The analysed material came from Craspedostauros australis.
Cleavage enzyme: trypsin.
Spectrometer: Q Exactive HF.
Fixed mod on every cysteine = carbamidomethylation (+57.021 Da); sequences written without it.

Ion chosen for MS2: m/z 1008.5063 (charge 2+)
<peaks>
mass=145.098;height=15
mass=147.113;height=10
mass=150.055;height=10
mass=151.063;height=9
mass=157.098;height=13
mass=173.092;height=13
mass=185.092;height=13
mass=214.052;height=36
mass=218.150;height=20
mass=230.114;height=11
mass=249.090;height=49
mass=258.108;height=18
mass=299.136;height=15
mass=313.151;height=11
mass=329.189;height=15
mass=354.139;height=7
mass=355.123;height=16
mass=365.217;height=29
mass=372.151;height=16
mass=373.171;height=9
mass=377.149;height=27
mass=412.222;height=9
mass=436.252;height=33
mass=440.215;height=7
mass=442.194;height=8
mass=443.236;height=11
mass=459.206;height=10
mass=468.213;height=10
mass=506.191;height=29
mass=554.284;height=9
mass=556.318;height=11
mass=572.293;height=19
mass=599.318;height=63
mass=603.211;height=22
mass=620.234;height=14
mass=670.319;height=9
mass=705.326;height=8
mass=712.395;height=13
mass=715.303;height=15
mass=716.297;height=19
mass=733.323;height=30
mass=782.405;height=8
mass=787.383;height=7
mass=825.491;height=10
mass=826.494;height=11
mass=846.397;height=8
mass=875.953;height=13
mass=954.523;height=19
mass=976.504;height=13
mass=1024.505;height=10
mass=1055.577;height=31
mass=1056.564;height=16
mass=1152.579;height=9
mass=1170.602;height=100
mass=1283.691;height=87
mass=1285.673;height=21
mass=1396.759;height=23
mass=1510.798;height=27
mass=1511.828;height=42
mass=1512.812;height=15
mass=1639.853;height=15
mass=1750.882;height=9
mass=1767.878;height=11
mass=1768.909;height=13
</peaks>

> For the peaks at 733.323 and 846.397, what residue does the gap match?
It works out to 113.074, which fits leucine or isoleucine (L/I) (residue mass 113.084).

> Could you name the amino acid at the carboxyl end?
Lysine (K)

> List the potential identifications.
TM[Oxidation]QENLIDTELIYAFAK
Chance of being right: 0.99
Also possible: none close

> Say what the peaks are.
y1 147.113
b2-CH4SO 185.092
y2 218.150
internal QE-CO 230.114
b2 249.090
internal QE 258.108
b3-CH4SO 313.151
internal QEN-H2O 354.139
y3 365.217
internal QEN 372.151
b3 377.149
y4 436.252
b4-CH4SO 442.194
internal IDTE 459.206
b4 506.191
y5 599.318
b5-NH3 603.211
b5 620.234
a6 705.326
y6 712.395
b6-H2O 715.303
b6-NH3 716.297
b6 733.323
b7-CH4SO 782.405
y7 825.491
b7 846.397
y15-NH3²⁺ 875.953
y8 954.523
p-CH4SO²⁺ 976.504
y9 1055.577
y10-H2O 1152.579
y10 1170.602
y11 1283.691
y12 1396.759
y13 1510.798
y14 1639.853
y15-NH3 1750.882

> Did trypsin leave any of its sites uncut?
It has none.